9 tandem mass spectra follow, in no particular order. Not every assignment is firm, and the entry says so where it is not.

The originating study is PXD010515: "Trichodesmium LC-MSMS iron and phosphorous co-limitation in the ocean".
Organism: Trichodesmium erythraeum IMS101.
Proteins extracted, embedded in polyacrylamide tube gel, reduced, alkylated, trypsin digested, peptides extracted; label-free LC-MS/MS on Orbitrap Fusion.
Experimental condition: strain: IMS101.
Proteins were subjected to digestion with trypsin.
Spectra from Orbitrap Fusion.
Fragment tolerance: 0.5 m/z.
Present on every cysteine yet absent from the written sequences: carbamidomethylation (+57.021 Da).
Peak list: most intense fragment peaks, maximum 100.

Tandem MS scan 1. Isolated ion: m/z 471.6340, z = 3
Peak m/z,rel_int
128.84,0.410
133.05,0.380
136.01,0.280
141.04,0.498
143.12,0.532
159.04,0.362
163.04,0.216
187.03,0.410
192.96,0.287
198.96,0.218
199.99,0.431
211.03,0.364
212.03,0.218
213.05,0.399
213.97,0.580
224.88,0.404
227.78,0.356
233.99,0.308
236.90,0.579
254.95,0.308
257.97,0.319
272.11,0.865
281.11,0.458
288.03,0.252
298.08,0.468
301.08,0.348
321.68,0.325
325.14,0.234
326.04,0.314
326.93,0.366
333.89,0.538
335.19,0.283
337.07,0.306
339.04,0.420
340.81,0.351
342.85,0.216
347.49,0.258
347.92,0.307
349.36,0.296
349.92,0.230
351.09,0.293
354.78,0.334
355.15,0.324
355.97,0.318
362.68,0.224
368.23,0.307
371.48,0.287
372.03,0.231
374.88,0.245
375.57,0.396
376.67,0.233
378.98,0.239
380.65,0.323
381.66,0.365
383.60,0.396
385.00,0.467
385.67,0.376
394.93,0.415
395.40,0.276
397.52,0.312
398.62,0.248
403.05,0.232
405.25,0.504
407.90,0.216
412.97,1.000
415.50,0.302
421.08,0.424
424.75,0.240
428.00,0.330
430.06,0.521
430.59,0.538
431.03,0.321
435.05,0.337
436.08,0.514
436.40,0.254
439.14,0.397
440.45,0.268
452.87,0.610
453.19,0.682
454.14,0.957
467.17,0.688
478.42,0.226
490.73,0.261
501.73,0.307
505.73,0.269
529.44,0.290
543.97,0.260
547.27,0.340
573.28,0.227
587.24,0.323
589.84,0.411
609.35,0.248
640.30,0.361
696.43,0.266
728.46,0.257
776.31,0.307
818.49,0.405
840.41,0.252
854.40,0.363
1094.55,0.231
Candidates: no confident match

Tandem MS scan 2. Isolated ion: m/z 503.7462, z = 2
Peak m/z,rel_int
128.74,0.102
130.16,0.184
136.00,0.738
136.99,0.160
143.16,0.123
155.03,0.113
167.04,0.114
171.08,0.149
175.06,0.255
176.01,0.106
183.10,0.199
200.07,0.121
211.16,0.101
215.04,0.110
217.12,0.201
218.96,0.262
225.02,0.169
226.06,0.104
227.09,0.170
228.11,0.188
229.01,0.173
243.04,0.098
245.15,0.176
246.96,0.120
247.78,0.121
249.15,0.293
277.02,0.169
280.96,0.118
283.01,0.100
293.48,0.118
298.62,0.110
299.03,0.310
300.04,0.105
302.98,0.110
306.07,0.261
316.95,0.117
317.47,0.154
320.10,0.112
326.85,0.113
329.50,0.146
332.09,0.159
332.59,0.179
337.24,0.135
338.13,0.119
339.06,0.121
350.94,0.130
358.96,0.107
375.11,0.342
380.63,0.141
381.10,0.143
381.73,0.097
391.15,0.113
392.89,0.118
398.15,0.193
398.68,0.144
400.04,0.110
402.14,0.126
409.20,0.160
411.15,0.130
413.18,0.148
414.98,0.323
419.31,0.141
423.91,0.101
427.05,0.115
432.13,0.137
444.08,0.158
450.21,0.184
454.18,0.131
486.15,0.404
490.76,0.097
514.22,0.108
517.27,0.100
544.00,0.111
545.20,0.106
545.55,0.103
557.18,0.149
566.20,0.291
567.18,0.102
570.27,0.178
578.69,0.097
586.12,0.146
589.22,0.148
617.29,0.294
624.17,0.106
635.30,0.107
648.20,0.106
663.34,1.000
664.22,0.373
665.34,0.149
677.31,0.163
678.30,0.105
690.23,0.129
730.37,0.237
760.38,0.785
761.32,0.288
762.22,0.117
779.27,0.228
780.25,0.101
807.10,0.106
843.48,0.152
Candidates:
- DMPPFIMR (prob. 90%)
Formula: C45H71N11O11S2 | Precursor mass error: +0.3 ppm | Protein match: Phycobiliprotein ApcE (Tery_2210, Q112Y5)
Ions assigned: {"y_1": 175.06, "a_2": 218.96, "b_2": 246.96, "y_2": 306.07, "y_3-NH3": 402.14, "y_4": 566.20, "y_4 13C": 567.18, "y_5": 663.34, "y_5 13C": 664.22, "y_6": 760.38, "y_6 13C": 761.32}

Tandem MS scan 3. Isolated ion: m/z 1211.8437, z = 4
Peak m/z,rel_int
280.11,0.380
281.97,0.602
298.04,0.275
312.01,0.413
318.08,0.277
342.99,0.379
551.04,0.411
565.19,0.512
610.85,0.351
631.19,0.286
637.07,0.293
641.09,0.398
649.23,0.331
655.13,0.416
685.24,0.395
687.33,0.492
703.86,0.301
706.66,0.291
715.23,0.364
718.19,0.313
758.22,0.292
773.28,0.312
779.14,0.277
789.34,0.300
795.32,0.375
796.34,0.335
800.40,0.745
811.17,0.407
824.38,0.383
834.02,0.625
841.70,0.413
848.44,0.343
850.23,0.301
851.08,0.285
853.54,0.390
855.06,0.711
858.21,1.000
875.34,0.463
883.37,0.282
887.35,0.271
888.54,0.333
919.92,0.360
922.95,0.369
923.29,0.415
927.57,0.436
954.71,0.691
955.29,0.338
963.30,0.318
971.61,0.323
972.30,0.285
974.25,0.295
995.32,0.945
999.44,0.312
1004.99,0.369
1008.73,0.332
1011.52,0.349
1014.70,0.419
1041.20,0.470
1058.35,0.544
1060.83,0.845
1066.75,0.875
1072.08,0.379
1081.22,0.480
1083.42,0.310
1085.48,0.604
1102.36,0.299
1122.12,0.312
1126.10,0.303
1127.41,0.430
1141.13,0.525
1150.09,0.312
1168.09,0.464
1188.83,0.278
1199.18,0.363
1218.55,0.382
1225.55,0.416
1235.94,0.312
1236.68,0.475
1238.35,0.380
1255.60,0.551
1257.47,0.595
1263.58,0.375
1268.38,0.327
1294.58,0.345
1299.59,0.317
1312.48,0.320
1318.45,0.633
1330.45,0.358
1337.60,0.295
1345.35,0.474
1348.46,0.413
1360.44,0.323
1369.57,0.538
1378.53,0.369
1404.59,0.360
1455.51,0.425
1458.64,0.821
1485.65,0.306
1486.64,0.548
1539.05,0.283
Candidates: not identified

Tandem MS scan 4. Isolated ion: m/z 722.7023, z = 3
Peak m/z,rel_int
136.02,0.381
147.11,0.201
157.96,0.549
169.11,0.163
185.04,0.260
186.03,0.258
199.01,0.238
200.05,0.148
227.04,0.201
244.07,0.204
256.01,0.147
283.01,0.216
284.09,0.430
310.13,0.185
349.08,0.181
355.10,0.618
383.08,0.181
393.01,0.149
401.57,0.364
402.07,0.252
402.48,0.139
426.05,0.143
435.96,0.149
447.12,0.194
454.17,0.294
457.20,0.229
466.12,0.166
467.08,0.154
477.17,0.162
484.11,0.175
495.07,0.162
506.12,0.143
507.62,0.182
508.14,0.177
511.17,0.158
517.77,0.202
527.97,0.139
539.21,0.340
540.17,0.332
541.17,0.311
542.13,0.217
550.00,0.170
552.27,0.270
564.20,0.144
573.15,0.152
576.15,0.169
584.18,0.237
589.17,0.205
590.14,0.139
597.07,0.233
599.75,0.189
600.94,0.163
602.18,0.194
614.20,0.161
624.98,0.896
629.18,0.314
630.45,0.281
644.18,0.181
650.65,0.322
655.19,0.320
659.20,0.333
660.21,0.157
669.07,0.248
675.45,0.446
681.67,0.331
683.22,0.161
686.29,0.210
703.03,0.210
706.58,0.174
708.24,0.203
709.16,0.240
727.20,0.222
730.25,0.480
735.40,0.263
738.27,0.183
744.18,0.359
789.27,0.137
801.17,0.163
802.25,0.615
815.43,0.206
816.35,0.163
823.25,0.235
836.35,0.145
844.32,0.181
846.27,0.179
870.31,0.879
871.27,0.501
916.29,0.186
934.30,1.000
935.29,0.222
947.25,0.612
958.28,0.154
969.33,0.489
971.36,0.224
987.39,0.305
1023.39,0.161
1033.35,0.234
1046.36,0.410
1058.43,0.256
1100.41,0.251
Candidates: no peptide assigned

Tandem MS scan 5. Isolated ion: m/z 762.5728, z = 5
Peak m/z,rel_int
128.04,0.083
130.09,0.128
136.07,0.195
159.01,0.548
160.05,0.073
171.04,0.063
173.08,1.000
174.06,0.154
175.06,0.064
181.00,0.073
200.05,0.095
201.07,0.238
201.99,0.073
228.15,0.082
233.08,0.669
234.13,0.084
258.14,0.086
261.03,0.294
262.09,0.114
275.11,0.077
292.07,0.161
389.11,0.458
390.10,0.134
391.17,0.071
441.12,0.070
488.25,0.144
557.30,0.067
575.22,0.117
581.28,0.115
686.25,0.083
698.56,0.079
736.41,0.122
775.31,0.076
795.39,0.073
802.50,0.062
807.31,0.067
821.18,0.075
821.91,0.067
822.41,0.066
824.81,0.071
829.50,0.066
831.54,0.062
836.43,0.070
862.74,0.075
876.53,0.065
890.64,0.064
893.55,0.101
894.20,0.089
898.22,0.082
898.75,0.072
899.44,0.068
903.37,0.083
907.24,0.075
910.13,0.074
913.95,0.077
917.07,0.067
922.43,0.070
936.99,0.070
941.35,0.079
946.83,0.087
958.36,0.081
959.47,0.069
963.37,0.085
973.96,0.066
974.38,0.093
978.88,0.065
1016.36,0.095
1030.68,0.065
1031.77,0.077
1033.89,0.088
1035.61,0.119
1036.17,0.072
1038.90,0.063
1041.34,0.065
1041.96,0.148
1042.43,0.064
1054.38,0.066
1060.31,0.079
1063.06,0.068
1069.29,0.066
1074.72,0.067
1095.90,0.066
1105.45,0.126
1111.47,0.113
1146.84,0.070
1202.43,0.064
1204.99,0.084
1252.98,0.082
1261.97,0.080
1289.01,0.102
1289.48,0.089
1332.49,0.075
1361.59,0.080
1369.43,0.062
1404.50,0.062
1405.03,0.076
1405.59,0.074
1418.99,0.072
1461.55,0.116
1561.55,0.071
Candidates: unidentified

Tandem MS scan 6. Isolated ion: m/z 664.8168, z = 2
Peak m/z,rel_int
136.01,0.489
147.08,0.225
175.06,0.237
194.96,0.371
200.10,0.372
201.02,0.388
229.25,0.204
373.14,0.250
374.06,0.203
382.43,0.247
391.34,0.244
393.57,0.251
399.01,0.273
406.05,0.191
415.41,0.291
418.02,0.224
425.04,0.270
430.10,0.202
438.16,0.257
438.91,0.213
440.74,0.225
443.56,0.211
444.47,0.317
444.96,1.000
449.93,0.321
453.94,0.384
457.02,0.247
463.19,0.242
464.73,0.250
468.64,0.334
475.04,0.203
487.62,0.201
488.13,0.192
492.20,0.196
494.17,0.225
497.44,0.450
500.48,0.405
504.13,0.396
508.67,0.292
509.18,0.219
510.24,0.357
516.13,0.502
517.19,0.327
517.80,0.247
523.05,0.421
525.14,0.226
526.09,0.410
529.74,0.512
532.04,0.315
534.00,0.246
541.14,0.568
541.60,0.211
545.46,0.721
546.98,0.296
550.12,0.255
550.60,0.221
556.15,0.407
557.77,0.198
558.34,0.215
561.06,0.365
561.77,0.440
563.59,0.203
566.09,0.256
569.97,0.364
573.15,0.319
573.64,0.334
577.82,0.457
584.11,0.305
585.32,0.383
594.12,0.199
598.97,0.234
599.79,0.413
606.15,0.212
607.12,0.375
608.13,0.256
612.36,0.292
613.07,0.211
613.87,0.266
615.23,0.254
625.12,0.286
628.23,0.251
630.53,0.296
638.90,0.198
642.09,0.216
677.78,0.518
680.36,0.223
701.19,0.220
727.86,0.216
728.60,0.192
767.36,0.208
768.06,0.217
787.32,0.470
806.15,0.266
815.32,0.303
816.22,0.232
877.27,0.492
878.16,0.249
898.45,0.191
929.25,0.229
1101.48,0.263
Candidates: unidentified

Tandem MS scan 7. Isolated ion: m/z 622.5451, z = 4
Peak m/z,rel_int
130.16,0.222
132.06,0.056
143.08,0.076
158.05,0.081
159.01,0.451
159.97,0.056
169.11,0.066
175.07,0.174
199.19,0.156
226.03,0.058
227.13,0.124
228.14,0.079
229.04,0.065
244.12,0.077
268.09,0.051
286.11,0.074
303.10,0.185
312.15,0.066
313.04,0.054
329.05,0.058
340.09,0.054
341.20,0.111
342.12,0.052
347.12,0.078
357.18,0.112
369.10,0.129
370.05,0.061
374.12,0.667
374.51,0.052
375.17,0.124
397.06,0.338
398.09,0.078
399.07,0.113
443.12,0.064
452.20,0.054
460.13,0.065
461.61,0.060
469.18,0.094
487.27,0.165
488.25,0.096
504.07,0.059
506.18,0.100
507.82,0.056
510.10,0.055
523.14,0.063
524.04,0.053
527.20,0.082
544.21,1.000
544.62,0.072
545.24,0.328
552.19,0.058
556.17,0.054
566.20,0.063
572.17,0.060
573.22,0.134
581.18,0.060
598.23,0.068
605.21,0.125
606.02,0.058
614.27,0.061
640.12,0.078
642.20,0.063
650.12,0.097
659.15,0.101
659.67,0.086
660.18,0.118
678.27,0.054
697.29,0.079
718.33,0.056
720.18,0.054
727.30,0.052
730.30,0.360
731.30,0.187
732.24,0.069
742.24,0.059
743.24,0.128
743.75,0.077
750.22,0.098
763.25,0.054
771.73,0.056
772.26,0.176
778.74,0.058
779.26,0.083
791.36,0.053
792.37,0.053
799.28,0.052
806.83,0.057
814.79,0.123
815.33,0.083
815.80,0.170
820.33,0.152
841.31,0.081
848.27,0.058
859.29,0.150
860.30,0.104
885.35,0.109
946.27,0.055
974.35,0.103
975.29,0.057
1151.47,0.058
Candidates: unknown

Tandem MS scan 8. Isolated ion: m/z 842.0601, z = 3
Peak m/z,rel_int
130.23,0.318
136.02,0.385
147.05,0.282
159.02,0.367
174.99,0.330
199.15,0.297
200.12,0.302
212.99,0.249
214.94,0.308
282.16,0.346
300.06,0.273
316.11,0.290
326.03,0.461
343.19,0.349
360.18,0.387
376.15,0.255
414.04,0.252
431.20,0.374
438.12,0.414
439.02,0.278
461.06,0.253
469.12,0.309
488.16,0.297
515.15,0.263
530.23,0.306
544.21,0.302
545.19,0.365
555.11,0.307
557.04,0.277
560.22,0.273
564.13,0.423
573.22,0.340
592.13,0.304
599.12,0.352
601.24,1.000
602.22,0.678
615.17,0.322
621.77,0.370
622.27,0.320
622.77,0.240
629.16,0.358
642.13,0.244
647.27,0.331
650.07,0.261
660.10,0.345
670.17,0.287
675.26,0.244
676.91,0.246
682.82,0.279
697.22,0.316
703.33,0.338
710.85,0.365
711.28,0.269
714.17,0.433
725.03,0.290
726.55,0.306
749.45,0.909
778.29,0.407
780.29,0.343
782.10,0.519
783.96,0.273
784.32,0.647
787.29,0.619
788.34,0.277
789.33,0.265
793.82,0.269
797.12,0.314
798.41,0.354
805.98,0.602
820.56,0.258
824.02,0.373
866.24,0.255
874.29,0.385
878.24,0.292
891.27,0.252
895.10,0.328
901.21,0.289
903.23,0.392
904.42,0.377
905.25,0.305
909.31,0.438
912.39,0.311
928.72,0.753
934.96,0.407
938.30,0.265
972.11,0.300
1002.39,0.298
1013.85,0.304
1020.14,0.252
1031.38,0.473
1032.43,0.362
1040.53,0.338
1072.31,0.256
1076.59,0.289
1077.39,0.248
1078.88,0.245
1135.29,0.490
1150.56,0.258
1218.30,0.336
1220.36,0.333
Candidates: unidentified

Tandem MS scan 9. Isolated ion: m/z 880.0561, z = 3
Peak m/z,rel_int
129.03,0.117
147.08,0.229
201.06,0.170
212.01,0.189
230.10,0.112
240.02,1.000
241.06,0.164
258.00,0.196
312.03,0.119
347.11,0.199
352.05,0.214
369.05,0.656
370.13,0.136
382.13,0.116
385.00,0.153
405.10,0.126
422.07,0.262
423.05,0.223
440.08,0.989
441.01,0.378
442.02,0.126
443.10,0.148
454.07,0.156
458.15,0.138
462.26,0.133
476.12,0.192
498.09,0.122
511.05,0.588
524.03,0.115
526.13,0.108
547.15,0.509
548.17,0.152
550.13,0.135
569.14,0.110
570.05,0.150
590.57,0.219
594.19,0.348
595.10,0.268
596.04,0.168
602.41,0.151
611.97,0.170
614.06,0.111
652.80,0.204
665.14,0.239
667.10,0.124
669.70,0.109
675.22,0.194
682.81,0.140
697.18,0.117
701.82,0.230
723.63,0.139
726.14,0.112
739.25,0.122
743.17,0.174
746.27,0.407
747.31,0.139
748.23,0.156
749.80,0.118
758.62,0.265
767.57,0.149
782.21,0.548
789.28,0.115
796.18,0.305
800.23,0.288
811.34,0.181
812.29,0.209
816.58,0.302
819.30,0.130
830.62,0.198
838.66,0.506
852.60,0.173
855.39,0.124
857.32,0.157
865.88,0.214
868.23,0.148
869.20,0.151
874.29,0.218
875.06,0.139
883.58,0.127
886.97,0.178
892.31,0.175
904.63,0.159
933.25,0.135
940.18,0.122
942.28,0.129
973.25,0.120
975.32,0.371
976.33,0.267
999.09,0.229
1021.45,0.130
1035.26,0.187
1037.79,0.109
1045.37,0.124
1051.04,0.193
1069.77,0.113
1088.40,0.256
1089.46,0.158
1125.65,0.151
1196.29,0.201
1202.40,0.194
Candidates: unidentified